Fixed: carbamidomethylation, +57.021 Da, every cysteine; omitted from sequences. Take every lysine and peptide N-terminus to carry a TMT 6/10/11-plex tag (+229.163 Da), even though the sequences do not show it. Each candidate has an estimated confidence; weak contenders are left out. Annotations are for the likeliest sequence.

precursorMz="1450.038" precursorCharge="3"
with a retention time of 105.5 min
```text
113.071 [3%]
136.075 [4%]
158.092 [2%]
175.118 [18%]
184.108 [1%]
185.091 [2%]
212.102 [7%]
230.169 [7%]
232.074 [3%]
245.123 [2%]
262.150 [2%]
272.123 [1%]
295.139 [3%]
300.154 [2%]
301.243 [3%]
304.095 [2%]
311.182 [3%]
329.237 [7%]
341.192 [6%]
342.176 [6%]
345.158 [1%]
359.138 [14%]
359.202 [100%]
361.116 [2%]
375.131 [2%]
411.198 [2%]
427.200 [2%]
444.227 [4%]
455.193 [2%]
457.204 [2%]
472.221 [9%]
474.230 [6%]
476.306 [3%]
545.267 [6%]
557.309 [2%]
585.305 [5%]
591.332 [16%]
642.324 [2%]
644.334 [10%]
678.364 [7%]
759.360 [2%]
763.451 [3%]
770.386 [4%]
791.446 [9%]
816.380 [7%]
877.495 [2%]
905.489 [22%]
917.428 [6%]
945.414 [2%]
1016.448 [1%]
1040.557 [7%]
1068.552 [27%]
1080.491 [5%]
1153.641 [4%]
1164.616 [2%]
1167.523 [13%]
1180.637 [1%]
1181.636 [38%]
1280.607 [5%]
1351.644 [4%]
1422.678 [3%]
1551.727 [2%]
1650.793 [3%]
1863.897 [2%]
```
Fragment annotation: none
Shortlist: not identified
Precursor neutral mass: 4347.092 Da

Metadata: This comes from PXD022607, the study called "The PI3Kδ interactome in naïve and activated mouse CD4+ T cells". The sample is from Mus musculus. The sample was digested using trypsin. Instrument: Q Exactive Plus, HCD.